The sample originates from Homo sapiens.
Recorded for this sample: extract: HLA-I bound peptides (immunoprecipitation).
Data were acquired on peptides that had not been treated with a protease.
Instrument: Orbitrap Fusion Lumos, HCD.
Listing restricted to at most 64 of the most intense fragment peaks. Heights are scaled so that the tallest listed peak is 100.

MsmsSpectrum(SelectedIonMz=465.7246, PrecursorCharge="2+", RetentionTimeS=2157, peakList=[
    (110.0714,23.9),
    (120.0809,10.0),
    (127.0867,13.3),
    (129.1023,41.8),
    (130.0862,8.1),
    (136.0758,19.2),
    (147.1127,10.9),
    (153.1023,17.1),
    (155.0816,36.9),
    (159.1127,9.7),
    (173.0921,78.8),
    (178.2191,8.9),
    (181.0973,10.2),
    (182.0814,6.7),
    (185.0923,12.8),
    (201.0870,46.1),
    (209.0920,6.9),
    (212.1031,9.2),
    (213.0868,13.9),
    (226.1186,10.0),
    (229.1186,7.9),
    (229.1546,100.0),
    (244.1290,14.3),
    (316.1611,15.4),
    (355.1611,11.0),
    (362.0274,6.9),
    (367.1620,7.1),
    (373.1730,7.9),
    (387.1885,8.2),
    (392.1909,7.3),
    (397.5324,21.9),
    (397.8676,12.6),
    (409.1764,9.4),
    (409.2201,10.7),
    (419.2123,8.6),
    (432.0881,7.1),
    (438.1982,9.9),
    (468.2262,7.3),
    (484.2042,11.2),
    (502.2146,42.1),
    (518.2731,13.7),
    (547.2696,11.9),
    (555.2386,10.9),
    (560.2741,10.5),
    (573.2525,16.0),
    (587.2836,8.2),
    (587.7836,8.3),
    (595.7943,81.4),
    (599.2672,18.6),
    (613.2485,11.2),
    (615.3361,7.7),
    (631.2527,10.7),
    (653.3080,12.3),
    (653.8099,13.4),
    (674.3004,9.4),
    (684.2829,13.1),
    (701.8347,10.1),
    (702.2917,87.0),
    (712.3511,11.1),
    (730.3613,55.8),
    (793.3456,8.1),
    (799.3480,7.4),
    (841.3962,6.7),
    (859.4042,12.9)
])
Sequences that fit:
1. AEDKEEPL | 0.99
Formula: C39H63N9O17 | Calculated monoisotopic mass: 929.4342 Da | Error: +0.5 ppm | Share of listed intensity explained: 45% | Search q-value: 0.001 | Protein's organism: Homo sapiens | Measured neutral mass: 929.435 Da | Residues whose order the peaks leave open: K4-E5
Fragment assignments: 173.0921 [a2] | 201.0870 [b2] | 229.1546 [y2] | 355.1611 [int. EDK-H2O] | 373.1730 [int. EDK] | 387.1885 [int. KEE] | 502.2146 [int. EDKE] | 555.2386 [b5-H2O] | 573.2525 [b5] | 615.3361 [y5] | 674.3004 [a6] | 684.2829 [b6-H2O] | 702.2917 [b6] | 712.3511 [y6-H2O] | 730.3613 [y6] | 799.3480 [b7] | 841.3962 [y7-H2O] | 859.4042 [y7]